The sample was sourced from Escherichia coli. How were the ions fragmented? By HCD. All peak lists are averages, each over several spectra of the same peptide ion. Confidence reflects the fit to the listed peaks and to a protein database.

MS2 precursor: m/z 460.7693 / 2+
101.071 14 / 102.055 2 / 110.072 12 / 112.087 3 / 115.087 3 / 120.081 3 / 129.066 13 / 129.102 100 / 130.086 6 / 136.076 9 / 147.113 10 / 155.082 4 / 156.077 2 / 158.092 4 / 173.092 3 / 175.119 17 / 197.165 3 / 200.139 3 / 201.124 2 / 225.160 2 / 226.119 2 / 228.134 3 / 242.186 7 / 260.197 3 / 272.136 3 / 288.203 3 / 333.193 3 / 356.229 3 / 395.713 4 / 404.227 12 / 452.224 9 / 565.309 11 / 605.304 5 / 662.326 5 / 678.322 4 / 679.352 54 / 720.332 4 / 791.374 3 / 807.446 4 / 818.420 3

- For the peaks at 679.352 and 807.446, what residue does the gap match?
  The gap equals 128.094 and corresponds to lysine (K), which has a residue mass of 128.095.

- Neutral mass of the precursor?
  Evaluating 2 × (m/z − 1.00728) gives 919.524 Da.

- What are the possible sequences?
  LKNLYNR
P(correct): 99%
Other contenders: n/a

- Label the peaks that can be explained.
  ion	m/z
y1	175.119
y3	452.224
y4	565.309
y5	679.352
y6	807.446
y6²⁺	404.227
b2	242.186
b3	356.229
y1-NH3	158.092
y2-NH3	272.136
y5-NH3	662.326
y6-NH3²⁺	395.713
b2-NH3	225.160
Imm-R-NH3	112.087
Imm-Y	136.076

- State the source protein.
  Protein FdhE (fdhE, P13024), residues 30 to 36.

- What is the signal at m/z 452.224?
  For m/z 452.224, the assignment is y3: the last 3 residues (YNR), charge 1+.

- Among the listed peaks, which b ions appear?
  b2 and b3.

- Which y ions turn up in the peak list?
  y1, y3, y4, y5 and y6.